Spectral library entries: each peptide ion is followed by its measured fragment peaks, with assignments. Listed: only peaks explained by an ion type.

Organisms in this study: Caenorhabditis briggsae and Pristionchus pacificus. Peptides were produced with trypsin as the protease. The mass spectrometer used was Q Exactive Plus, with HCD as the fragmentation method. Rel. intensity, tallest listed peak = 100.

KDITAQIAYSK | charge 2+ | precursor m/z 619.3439
129.1025 100 y1-H2O
1109.5864 44 y10
234.1450 38 y2
610.8315 37 prec-NH3^2+
881.4733 35 y8
86.0972 29 immonium L/I
147.1129 28 y1
994.5568 26 y9
244.1294 24 b2
136.0759 20 immonium Y
780.4279 20 y7
610.3384 19 prec-H2O^2+
357.2144 18 b3
397.2086 18 y3
468.2461 17 y4
226.1189 17 b2-H2O
101.1079 15 a1
841.4866 10 b8
227.1030 10 b2-NH3
130.0869 8 y1-NH3
216.1348 8 a2
581.3320 8 y5
770.4414 7 b7
657.3627 6 b6
458.2652 5 b4
709.3908 5 y6
101.0717 5 immonium Q
1091.5739 4 b10
440.2508 4 b4-H2O
185.1290 3 int(IA)
529.2971 3 b5
215.1395 3 int(IT)
339.2054 3 b3-H2O
Certainty: 99%

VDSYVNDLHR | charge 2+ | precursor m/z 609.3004
654.3326 100 y5
753.4005 94 y6
215.1028 84 b2
1003.4965 58 y8
502.2518 52 y8^2+
187.1079 45 a2
175.1191 39 y1
302.1352 36 b3
136.0758 35 immonium Y
223.1080 33 int(SY-CO)
559.7653 31 y9^2+
916.4641 31 y7
425.2619 30 y3
1118.5222 29 y9
600.2949 23 prec-H2O^2+
312.1784 22 y2
251.1028 19 int(SY)
284.1242 19 b3-H2O
86.0972 19 immonium L/I
447.1887 18 b4-H2O
540.2938 18 y4
458.7354 16 y7^2+
110.0716 14 immonium H
437.2034 13 a4
465.1979 12 b4
348.1175 12 int(DSY-H2O)
493.2466 10 y8-H2O^2+
377.2040 10 y6^2+
366.1288 10 int(DSY)
550.7599 8 y9-H2O^2+
350.1708 8 int(SYV)
637.2999 7 y5-NH3
203.0665 7 int(DS)
201.1230 5 int(DL-CO)
229.1184 5 int(DL)
736.3742 5 y6-NH3
Certainty: 99%